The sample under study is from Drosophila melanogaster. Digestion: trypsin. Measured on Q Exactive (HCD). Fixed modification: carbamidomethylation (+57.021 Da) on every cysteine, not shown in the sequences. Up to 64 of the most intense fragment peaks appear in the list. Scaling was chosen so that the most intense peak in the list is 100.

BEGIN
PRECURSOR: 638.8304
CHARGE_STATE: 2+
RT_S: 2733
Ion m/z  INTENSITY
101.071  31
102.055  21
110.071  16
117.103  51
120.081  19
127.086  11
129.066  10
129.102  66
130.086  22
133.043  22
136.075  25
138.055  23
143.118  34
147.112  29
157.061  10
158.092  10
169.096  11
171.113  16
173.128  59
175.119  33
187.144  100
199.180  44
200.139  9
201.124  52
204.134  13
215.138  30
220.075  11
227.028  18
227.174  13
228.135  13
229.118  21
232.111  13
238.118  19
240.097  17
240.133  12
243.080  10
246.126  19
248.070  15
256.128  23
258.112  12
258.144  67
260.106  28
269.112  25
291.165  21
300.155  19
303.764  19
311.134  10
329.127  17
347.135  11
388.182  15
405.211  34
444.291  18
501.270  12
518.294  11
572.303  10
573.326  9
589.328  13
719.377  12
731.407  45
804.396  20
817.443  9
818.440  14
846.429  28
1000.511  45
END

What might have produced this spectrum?
VCSIVEAINSGK
Confidence: 99%
Competing matches: none

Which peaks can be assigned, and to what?
immonium E (102.06), y1-H2O+ (129.10), y1-NH3+ (130.09), immonium C(cam) (133.04), y1+ (147.11), y2+ (204.13), a2+ (232.11), b2+ (260.11), y3+ (291.17), b3-H2O+ (329.13), b3+ (347.14), y4-NH3+ (388.18), y4+ (405.21), y5-NH3+ (501.27), y5+ (518.29), y6-NH3+ (572.30), y6+ (589.33), y8+ (817.44)

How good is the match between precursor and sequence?
The calculated m/z is 638.8319, so the error is -2.4 ppm.